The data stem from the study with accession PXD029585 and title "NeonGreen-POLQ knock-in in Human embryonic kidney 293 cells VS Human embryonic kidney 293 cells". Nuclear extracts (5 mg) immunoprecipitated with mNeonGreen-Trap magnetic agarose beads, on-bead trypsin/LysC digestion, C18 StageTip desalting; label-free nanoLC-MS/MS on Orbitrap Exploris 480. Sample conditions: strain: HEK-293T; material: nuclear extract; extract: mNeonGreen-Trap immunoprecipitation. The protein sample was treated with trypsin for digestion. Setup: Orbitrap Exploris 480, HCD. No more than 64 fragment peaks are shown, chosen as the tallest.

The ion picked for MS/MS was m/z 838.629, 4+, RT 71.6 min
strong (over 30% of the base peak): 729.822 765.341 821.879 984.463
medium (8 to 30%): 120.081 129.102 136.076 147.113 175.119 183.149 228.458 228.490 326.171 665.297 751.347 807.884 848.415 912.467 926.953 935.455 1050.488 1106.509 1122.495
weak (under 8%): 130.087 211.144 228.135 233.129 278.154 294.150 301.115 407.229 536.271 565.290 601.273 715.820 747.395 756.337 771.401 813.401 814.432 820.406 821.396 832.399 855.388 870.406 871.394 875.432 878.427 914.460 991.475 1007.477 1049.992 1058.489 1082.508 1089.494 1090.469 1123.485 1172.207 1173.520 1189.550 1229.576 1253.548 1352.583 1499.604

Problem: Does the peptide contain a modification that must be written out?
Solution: Yes, record oxidation on M26.

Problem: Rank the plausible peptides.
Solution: RIEREEEEEEEALPLDMMDEDDLQLM[Oxidation]K
Est. probability: 0.90
Close rivals: RIEREEEEEEEALPLDMM[Oxidation]DEDDLQLMK (0.10)

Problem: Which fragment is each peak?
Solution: [(129.102, "y1-H2O"), (130.087, "y1-NH3"), (147.113, "y1"), (183.149, "int(LP-CO)"), (211.144, "int(LP)"), (294.150, "y2"), (326.171, "int(PLD)"), (407.229, "y3"), (665.297, "b10(2+)"), (729.822, "b11(2+)"), (756.337, "b12-H2O(2+)"), (765.341, "b12(2+)"), (814.432, "y7-CH4SO"), (821.879, "b13(2+)"), (855.388, "y14(2+)"), (870.406, "b14(2+)"), (878.427, "y7"), (926.953, "b15(2+)"), (984.463, "b16(2+)"), (1007.477, "y8"), (1049.992, "b17(2+)"), (1050.488, "b17(2+) isotope"), (1106.509, "b18-H2O(2+)"), (1122.495, "y9"), (1253.548, "y10"), (1352.583, "b22(2+)"), (1499.604, "y12")]

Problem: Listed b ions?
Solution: b10, b11, b12, b13, b14, b15, b16, b17 and b22.